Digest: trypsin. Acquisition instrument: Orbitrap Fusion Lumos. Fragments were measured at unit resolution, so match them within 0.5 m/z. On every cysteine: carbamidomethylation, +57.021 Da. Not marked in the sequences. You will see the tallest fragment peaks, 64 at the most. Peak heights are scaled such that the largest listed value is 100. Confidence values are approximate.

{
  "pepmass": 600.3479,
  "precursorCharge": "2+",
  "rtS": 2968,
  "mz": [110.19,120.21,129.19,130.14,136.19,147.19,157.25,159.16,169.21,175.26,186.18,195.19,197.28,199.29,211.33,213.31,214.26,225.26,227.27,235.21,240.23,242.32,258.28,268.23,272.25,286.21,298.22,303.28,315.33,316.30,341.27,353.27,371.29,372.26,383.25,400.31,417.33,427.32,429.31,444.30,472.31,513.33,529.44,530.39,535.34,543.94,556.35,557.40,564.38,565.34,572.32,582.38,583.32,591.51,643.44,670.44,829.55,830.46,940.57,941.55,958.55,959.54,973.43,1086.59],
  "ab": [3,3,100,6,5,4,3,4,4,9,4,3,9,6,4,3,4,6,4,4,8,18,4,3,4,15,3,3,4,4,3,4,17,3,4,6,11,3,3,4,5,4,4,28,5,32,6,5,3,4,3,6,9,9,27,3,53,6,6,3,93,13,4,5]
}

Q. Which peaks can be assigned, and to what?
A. 157.25 -> y1-H2O, 159.16 -> immonium W, 175.26 -> y1, 214.26 -> a2, 225.26 -> b2-NH3, 242.32 -> b2, 286.21 -> y2-NH3, 303.28 -> y2, 353.27 -> b3-H2O, 371.29 -> b3, 372.26 -> b3 iso1, 400.31 -> y3-NH3, 417.33 -> y3, 530.39 -> y4, 543.94 -> y8²⁺, 557.40 -> b4, 591.51 -> precursor-H2O²⁺, 643.44 -> y5, 670.44 -> b5, 829.55 -> y6, 830.46 -> y6 iso1, 940.57 -> y7-H2O, 958.55 -> y7, 959.54 -> y7 iso1, 1086.59 -> y8

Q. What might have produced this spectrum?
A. IKEWILNQR (0.99)

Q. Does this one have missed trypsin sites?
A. Missed cleavage count: 1; located after K2.

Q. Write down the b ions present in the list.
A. b2, b3, b4 and b5.

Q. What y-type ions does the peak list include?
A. y1, y2, y3, y4, y5, y6, y7 and y8.

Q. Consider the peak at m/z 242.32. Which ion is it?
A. At m/z 242.32: b2, corresponding to the first 2 residues (IK), charge 1+.